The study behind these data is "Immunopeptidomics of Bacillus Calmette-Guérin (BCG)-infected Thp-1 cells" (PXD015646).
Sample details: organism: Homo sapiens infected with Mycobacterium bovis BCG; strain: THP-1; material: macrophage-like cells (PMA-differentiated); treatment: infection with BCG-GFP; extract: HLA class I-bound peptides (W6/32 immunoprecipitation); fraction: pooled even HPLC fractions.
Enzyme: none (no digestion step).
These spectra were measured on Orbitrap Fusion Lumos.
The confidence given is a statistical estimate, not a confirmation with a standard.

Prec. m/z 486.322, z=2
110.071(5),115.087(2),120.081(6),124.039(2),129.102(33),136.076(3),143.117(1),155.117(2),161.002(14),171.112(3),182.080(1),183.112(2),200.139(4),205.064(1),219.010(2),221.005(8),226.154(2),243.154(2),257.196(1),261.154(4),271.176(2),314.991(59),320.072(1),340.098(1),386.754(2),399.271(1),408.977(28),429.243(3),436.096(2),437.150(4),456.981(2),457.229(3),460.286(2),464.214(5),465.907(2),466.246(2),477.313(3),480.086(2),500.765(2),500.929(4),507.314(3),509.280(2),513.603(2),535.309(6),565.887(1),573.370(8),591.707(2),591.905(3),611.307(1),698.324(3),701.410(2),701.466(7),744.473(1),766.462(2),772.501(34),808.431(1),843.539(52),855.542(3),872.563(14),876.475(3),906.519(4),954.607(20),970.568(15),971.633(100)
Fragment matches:
| m/z | ion |
|---|---|
| 460.286 | y(4) |
| 573.370 | y(5) |
| 701.466 | y(6) |
| 772.501 | y(7) |
| 386.754 | y(7) 2+ |
| 843.539 | y(8) |
| 200.139 | b(2) |
| 271.176 | b(3) |
| 399.271 | b(4) |
| 183.112 | b(2)-NH3 |
| 477.313 | p-H2O 2+ |
| 971.633 | p |
Candidates, best first: {"KAAKIRVSV": 0.99}
PTMs: none
Molecular formula: C43H82N14O11
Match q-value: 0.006
Observed mass: 970.629 Da